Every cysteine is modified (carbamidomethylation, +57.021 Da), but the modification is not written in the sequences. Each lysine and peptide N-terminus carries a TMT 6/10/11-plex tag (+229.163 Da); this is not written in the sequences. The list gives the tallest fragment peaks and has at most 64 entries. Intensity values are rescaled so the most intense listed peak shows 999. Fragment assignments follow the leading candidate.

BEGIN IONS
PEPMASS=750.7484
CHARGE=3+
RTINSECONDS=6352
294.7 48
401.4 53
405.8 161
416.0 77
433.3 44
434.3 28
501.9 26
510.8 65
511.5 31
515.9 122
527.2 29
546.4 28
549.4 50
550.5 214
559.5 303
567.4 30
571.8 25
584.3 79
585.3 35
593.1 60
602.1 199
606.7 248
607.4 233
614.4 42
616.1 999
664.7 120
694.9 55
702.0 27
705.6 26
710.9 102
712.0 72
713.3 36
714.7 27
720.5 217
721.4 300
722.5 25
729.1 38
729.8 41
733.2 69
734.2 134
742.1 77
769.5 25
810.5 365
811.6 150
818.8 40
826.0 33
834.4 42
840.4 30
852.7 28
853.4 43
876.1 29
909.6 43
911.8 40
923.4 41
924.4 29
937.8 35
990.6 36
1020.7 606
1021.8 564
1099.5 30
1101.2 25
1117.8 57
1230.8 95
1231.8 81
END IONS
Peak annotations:
- 584.3: y5
- 713.3: y6
- 810.5: y7
- 405.8: y7++
- 1020.7: y9
- 510.8: y9++
- 710.9: y13++
- 515.9: b7++
- 1117.8: b8
- 559.5: b8++
- 1230.8: b9
- 616.1: b9++
- 664.7: b10++
- 721.4: b11++
- 769.5: b12++
- 602.1: y11-H2O++
- 550.5: b8-H2O++
- 606.7: b9-H2O++
- 585.3: y5 isotope
- 811.6: y7 isotope
- 1231.8: b9 isotope
Ranking:
1) RSDLEAESLPLPEAQLPR 0.99
Modifications: only the fixed ones | Monoisotopic mass: 2249.2219 Da | Precursor error: +0.7 ppm | Share of listed intensity explained: 62% | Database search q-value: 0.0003 | Species: Paratrimastix pyriformis | Measured neutral mass: 2249.223 Da | Residues the ladder does not order: R1-E5, A6-E7, A14-R18

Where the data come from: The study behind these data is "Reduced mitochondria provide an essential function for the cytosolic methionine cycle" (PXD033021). Taxonomy: Paratrimastix pyriformis. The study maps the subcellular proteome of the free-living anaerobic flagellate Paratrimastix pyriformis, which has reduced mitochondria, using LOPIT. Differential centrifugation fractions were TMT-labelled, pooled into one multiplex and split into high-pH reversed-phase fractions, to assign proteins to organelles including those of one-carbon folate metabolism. Experimental condition: material: cells; tmt channels: differential centrifugation subcellular fractions (LOPIT). Protease used: trypsin. Measured on Orbitrap Fusion (CID). Fragment tolerance: 0.5 m/z.